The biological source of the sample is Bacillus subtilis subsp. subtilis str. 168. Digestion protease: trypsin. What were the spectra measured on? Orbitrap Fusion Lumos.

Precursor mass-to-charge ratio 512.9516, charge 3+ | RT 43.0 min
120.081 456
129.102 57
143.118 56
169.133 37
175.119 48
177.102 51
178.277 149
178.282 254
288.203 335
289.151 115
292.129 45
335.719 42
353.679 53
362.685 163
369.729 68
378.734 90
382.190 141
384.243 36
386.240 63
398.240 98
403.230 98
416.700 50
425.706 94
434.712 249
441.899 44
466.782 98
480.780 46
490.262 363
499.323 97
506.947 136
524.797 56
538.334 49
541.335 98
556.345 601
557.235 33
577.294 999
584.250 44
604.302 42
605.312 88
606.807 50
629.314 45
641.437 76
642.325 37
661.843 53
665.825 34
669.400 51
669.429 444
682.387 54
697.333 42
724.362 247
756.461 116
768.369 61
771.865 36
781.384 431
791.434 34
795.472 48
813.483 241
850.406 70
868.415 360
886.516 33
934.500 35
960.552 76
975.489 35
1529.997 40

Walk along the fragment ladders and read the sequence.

The neutral mass of the precursor (m/z 512.9516, 3+) is 1535.833 Da.

Here is the y series, read from the C-terminus and starting from water plus a proton (19.018):
y1 175.119: +156.101 = R
y2 288.203: +113.084 = L/I
y3 403.230: +115.027 = D
y4 490.262: +87.032 = S
y5 577.294: +87.032 = S
y6 724.362: +147.068 = F
y7 781.384: +57.022 = G
y8 868.415: +87.031 = S
What remains between the final y ion and the whole peptide (MH+)? 668.43 = a gap, left open

The b ladder begins at 1.007 (a proton) and is read from the N-terminus:
b(n) 386.240: +385.233 = a gap, left open
b(n) 499.323: +113.083 = L/I
b(n) 556.345: +57.022 = G
b(n) 669.429: +113.084 = L/I
b(n) 756.461: +87.032 = S
b(n) 813.483: +57.022 = G
b(n) 960.552: +147.069 = F

These steps get as far as [385.233 Da]LGLSGFSSDLR, leaving the gaps open. L is written for L/I.

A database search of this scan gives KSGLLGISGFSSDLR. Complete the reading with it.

Gap 385.233 -> KSGL (385.233)
Total: 1535.831 Da calculated, 1535.833 Da from the precursor.

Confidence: 99%
Annotation:
ion	m/z
F immonium	120.081
y1	175.119
y2	288.203
y5²⁺	289.151
SGF internal	292.129
y6-H2O²⁺	353.679
y6²⁺	362.685
b8-H2O²⁺	369.729
b8²⁺	378.734
y7-H2O²⁺	382.190
b4	386.240
b9-H2O²⁺	398.240
y3	403.230
y8-H2O²⁺	425.706
y8²⁺	434.712
b10²⁺	480.780
y4	490.262
b5	499.323
precursor-H2O³⁺	506.947
b6-H2O	538.334
b6	556.345
y5	577.294
a7	641.437
b7	669.429
y6	724.362
b8	756.461
y7	781.384
b9-H2O	795.472
b9	813.483
y8-H2O	850.406
y8	868.415
b10	960.552